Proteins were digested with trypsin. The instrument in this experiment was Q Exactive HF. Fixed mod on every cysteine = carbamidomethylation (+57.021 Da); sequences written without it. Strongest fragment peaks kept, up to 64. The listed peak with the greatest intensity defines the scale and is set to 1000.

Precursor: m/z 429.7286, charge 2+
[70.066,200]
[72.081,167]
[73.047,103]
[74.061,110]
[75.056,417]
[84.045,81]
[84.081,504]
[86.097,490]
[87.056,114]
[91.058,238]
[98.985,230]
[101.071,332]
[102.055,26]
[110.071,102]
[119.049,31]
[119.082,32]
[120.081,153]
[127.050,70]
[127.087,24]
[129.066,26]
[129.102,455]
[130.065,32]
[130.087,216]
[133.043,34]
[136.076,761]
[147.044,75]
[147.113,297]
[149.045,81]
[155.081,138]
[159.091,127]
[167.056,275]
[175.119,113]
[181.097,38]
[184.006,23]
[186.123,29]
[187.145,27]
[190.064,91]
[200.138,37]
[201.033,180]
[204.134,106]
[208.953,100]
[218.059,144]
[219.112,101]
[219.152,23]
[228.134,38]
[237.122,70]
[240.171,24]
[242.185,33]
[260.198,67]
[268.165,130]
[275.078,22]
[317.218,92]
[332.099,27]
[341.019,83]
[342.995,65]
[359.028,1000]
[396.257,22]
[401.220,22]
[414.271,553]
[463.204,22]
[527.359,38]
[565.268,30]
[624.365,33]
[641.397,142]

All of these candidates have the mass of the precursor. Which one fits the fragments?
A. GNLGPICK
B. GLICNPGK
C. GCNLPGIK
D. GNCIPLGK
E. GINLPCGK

C, sequence GCNLPGIK.

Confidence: 0.99
Assigned peaks:
* 70.066 = imm(P)
* 84.081 = imm(K-NH3)
* 86.097 = imm(L/I)
* 87.056 = imm(N)
* 129.102 = y1-H2O
* 130.087 = y1-NH3
* 133.043 = imm(C(cam))
* 147.113 = y1
* 190.064 = a2
* 218.059 = b2
* 242.185 = y2-H2O
* 260.198 = y2
* 268.165 = LPG internal
* 317.218 = y3
* 332.099 = b3
* 396.257 = y4-H2O
* 401.220 = y7^2+
* 414.271 = y4
* 527.359 = y5
* 624.365 = y6-NH3
* 641.397 = y6